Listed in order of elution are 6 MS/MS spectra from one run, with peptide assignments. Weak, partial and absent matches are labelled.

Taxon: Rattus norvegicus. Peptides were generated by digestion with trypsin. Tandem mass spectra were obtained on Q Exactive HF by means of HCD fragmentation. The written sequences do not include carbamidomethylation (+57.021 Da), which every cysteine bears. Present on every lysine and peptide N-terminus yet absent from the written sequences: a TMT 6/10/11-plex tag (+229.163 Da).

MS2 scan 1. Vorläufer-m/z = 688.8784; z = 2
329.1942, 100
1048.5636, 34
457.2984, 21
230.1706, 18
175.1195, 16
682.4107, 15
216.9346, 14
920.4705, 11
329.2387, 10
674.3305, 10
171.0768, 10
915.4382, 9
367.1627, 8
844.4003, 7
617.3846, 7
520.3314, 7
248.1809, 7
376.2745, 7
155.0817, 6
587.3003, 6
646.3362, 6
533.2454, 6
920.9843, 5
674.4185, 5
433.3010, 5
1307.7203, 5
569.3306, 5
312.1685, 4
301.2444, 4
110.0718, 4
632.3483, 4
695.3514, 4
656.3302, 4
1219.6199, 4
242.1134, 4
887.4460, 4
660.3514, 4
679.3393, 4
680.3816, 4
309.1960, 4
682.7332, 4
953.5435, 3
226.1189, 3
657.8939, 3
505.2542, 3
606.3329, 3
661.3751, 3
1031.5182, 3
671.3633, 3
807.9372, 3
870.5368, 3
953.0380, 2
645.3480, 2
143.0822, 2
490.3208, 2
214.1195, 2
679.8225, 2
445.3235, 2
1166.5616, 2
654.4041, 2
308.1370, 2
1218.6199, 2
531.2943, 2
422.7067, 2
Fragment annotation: 329.1942 y3 | 1048.5636 b8 | 457.2984 b2 | 230.1706 cleaved tag | 175.1195 y1 | 682.4107 b4 | 329.2387 b1 | 367.1627 PPGD internal | 155.0817 PG internal | 312.1685 y3-NH3 | 301.2444 a1 | 695.3514 y7 | 226.1189 QP internal
Interpretation: VQPQPPGDPGR - 50%
Observed mass: 1375.742 Da

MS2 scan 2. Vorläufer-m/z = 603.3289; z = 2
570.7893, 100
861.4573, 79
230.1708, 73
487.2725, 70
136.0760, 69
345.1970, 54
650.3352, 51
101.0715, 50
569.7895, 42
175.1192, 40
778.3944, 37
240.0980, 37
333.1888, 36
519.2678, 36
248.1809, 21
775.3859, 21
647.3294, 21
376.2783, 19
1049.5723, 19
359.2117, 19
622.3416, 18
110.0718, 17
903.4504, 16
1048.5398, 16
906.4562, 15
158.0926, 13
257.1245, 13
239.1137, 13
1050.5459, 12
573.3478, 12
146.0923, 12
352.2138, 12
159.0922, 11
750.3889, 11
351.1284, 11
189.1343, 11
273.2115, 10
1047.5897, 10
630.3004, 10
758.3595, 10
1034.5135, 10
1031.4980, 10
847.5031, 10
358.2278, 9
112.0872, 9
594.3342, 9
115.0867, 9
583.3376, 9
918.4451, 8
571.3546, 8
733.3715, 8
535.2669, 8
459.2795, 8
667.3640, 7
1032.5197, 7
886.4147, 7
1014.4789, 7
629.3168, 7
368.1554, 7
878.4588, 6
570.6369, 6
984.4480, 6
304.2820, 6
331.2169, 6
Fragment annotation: no assignments
Interpretation: unidentified
Observed mass: 1204.643 Da

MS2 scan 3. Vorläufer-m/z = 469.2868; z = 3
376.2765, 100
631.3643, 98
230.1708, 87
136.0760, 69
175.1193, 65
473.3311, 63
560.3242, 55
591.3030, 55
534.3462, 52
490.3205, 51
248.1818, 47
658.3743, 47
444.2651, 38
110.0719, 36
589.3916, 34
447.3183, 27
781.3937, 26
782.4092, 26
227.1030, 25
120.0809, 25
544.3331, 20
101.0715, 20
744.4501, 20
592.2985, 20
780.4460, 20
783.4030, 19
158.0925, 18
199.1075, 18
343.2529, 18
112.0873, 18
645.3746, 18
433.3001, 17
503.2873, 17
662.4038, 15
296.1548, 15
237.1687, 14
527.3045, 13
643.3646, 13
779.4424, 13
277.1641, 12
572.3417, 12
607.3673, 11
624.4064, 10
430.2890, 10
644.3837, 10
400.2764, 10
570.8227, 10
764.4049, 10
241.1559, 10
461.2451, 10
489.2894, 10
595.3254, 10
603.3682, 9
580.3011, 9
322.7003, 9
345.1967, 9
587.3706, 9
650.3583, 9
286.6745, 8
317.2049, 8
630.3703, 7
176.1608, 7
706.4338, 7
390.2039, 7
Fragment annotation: no assignments
Interpretation: no peptide assigned
Observed mass: 1404.839 Da

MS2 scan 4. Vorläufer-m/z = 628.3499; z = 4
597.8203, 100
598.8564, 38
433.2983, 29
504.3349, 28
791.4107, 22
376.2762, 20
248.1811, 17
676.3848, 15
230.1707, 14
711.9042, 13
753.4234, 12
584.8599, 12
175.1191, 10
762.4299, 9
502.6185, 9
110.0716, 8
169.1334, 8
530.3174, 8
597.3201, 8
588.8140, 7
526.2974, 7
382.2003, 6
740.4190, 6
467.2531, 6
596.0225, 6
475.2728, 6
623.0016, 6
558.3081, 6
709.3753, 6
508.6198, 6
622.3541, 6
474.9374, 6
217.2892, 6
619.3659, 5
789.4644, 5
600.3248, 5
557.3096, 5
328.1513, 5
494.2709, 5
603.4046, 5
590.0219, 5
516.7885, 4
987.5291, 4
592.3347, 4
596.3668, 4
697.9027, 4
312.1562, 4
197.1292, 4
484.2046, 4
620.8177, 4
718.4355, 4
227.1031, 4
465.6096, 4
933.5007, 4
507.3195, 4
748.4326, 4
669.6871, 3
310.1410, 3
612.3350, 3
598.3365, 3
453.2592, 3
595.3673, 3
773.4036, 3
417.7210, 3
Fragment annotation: 433.2983 y2 | 504.3349 y3 | 376.2762 y1 | 230.1707 cleaved tag | 753.4234 y12-H2O++ | 584.8599 y9++ | 762.4299 y12++ | 508.6198 y12+++ | 987.5291 b7 | 697.9027 y11++ | 465.6096 y11+++ | 669.6871 b16+++
Interpretation: DLFGDLPEPERAPRPSAGK - 50%
Observed mass: 2509.370 Da

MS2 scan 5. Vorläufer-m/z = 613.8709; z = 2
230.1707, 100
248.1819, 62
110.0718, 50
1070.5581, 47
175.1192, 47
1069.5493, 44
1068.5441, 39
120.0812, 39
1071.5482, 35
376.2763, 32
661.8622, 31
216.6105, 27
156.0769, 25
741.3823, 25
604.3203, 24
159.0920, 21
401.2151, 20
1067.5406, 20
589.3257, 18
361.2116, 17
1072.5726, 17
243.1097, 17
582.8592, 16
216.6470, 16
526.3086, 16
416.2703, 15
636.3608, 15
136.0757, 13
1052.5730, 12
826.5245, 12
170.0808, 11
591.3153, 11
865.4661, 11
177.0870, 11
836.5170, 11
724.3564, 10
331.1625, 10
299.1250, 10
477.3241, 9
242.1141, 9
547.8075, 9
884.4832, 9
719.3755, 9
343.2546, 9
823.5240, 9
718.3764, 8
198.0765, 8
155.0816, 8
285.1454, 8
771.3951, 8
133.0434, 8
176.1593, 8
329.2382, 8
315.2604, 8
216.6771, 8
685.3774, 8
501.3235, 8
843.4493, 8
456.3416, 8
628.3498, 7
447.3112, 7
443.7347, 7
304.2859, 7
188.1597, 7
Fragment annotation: 230.1707 cleaved tag | 175.1192 y1 | 401.2151 y3 | 826.5245 b5 | 884.4832 y7 | 343.2546 b1 | 771.3951 y6 | 315.2604 a1 | 456.3416 b2
Interpretation: LLIQEPER - 25%
Observed mass: 1225.727 Da

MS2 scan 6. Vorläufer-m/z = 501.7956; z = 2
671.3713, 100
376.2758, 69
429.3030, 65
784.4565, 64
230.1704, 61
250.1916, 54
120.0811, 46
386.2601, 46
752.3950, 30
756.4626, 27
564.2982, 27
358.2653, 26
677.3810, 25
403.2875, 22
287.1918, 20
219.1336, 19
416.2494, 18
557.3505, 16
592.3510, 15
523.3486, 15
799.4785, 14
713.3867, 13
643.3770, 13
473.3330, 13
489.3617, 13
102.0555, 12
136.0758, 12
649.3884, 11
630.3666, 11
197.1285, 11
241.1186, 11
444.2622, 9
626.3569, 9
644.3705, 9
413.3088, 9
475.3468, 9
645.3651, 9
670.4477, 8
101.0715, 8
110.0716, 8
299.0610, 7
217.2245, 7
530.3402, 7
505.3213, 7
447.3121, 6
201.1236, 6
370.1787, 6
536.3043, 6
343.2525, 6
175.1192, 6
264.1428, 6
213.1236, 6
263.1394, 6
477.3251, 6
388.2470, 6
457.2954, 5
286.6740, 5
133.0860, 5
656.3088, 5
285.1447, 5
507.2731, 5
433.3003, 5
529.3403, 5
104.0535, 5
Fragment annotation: no assignments
Interpretation: not identified
Observed mass: 1001.577 Da